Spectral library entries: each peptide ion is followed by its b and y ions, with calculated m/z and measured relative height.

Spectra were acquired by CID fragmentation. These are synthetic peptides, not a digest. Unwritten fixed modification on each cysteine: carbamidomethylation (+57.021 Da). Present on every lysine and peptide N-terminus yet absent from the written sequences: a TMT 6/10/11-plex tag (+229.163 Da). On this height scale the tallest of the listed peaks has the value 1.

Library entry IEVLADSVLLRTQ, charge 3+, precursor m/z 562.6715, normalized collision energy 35
248.124=0.13 = y2; 315.700=0.04 = y5 2+; 343.254=0.01 = b1; 365.235=0.02 = y6 2+; 404.225=0.33 = y3; 408.751=0.02 = y7 2+; 466.264=0.03 = y8 2+; 472.297=0.03 = b2
501.783=0.02 = y9 2+; 517.309=0.51 = y4; 571.365=0.03 = b3; 630.393=0.55 = y5; 684.449=0.07 = b4; 719.945=1.00 = b11 2+; 729.462=0.05 = y6; 755.486=0.04 = b5
770.469=0.39 = b12 2+; 870.513=0.03 = b6; 957.545=0.05 = b7; 1056.614=0.05 = b8

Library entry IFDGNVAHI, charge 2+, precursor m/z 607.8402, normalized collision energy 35
269.161=0.22 = y2; 340.198=0.06 = y3; 343.254=0.06 = b1; 439.266=0.01 = y4; 490.323=0.05 = b2; 542.293=1.00 = b8 2+; 610.331=0.01 = y6; 776.414=0.16 = b5
872.426=0.03 = y8; 875.482=0.22 = b6; 946.520=0.88 = b7

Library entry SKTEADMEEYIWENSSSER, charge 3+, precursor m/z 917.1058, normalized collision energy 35
391.194=0.01 = y3; 452.779=0.10 = b4 2+; 478.226=0.02 = y4; 488.297=0.04 = b5 2+; 497.715=0.03 = y8 2+; 545.811=0.42 = b6 2+; 565.258=0.04 = y5; 611.331=0.09 = b7 2+
675.852=0.32 = b8 2+; 679.301=0.16 = y6; 740.374=0.88 = b9 2+; 775.508=0.01 = b3; 808.343=0.33 = y7; 821.905=1.00 = b10 2+; 878.447=0.52 = b11 2+; 904.550=0.02 = b4
971.487=0.08 = b12 2+; 975.588=0.03 = b5; 994.422=0.53 = y8; 1036.008=0.12 = b13 2+; 1090.615=0.05 = b6; 1093.030=0.03 = b14 2+; 1107.506=0.19 = y9; 1136.546=0.03 = b15 2+
1180.062=0.02 = b16 2+; 1221.655=0.02 = b7; 1270.570=0.12 = y10; 1288.099=0.06 = b18 2+; 1350.698=0.02 = b8; 1399.612=0.05 = y11; 1479.740=0.02 = b9; 1528.655=0.02 = y12
1642.803=0.03 = b10; 1659.696=0.08 = y13; 1755.888=0.01 = b11

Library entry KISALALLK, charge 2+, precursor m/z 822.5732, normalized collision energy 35
376.276=1.00 = y1; 429.305=0.06 = y6 2+; 429.794=0.06 = b4 2+; 472.821=0.07 = y7 2+; 486.336=0.15 = b5 2+; 489.360=0.59 = y2; 521.855=0.55 = b6 2+; 529.363=0.01 = y8 2+
578.397=0.43 = b7 2+; 587.428=0.98 = b1; 602.444=0.47 = y3; 634.939=0.11 = b8 2+; 673.481=0.55 = y4; 700.512=0.51 = b2; 786.565=0.40 = y5; 787.544=0.34 = b3
857.602=0.21 = y6; 858.581=0.38 = b4; 944.634=0.82 = y7; 971.665=0.51 = b5; 1042.703=0.73 = b6; 1057.718=0.74 = y8; 1155.786=0.83 = b7; 1268.871=0.79 = b8